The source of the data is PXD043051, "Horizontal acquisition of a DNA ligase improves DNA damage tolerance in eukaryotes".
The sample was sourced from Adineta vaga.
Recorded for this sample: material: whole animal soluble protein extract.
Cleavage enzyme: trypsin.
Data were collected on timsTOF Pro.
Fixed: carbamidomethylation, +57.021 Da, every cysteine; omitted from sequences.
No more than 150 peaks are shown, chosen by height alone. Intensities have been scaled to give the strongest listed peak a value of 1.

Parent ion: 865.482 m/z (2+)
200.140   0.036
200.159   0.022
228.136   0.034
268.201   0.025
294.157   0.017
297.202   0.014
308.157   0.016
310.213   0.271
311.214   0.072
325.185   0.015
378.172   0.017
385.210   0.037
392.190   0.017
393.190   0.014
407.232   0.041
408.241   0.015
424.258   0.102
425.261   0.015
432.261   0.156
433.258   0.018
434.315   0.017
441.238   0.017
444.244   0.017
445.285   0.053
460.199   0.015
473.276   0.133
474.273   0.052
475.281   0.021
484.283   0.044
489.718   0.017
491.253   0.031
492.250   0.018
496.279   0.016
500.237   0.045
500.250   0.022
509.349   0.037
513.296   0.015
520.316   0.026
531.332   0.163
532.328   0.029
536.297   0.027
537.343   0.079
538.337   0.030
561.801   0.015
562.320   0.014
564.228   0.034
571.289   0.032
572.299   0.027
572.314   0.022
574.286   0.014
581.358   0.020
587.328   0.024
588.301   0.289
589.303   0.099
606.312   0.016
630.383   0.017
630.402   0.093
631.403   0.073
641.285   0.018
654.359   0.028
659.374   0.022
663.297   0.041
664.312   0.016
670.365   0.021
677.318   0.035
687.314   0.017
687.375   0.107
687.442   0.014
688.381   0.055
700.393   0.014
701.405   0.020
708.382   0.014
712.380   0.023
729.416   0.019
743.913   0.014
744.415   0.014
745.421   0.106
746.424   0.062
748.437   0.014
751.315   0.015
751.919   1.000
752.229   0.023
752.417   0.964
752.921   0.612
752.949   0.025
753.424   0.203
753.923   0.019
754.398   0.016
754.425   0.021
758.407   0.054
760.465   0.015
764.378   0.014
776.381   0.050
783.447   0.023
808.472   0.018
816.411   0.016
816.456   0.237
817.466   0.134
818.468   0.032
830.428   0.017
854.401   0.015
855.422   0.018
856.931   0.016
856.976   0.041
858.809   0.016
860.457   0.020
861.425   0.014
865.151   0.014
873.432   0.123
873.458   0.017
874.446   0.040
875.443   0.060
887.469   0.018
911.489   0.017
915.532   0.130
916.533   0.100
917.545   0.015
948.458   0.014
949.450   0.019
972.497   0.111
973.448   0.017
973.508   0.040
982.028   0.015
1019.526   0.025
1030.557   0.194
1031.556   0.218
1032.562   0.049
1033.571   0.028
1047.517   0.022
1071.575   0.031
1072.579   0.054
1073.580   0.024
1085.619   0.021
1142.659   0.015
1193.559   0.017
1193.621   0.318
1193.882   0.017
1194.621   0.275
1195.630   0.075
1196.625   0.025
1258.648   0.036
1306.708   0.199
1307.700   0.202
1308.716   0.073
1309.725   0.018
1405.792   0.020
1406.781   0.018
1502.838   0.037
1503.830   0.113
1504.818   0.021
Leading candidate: NIPVLYDVADVVWVK
How sure: almost certain
Other contenders: -
Molecular formula: C83H128N18O22; Theoretical neutral mass: 1728.9451 Da; Intensity explained: 73%; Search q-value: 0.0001; Residues whose order the peaks leave open: W13-K15
Fragment matches: a2 = 200.140, b2 = 228.136, b3-NH3 = 308.157, int(IPV) = 310.213, int(IPV) isotope = 311.214, b3 = 325.185, int(VADV) = 385.210, b4-NH3 = 407.232, b4 = 424.258, b4 isotope = 425.261, y3 = 432.261, int(PVLY) = 473.276, int(VLYD) = 491.253, int(DVVW) = 500.250, a5 = 509.349, b5-NH3 = 520.316, y4 = 531.332, b5 = 537.343, y10-H2O++ = 588.301, y5 = 630.402, y5 isotope = 631.403, int(PVLYDV) = 687.375, int(PVLYDV) isotope = 688.381, b6 = 700.393, y6 = 745.421, y6 isotope = 746.424, y13++ = 751.919, y13++ isotope = 752.417, y13++ 2nd isotope = 752.921, y13++ 3rd isotope = 753.424, y14++ = 808.472, y7 = 816.456, y7 isotope = 817.466, y7 2nd isotope = 818.468, p-NH3++ = 856.976, y8 = 915.532, y8 isotope = 916.533, y9 = 1030.557, y9 isotope = 1031.556, y9 2nd isotope = 1032.562, y9 3rd isotope = 1033.571, y10 = 1193.621, y10 isotope = 1194.621, y10 2nd isotope = 1195.630, y10 3rd isotope = 1196.625, y11 = 1306.708, y11 isotope = 1307.700, y12 = 1405.792, y13 = 1502.838